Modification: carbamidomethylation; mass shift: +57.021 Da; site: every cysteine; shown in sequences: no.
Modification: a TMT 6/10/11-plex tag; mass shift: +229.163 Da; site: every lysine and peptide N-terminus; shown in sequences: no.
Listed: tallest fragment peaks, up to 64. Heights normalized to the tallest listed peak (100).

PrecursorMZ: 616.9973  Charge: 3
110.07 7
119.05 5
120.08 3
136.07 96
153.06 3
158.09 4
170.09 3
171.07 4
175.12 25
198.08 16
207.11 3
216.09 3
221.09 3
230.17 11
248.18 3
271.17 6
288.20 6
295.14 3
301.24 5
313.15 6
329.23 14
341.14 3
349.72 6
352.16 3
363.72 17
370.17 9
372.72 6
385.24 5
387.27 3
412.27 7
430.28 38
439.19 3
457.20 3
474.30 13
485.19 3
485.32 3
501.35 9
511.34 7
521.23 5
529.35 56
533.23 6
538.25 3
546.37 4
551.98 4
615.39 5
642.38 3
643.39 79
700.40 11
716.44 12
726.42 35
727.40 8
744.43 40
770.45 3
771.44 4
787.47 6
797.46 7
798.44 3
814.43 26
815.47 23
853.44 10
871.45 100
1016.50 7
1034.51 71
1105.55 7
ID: VTVNTAYGSN(-nh3)GVSVLR
Confidence in the match: leaning
Observed mass: 1847.970 Da
Peak assignments: 175.12 = y1, 288.20 = y2, 387.27 = y3, 474.30 = y4, 727.40 = y7, 814.43 = y8, 871.45 = y9, 1034.51 = y10, 1105.55 = y11, 329.23 = b1, 430.28 = b2, 529.35 = b3, 643.39 = b4, 744.43 = b5, 815.47 = b6, 158.09 = y1-NH3, 271.17 = y2-NH3, 853.44 = y9-H2O, 1016.50 = y10-H2O, 412.27 = b2-H2O, 511.34 = b3-H2O, 726.42 = b5-H2O, 797.46 = b6-H2O, 798.44 = b6-NH3, 301.24 = a1, 501.35 = a3, 615.39 = a4, 716.44 = a5, 787.47 = a6, 198.08 = NT-H2O internal, 216.09 = NT internal, 221.09 = YG internal, 341.14 = SN(-nh3)GV internal, 136.07 = imm Y, 230.17 = tag ion

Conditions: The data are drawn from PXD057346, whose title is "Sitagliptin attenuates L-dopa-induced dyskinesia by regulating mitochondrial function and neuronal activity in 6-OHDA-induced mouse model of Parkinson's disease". The biological material was derived from Mus musculus. Recorded for this sample: run type: fraction series; material: striatum; mixed conditions: vehicle + L-dopa and sitagliptin + L-dopa; fraction: fraction 01. Proteins were digested with trypsin. Instrument used: Orbitrap Exploris 240. Fragmentation used: HCD.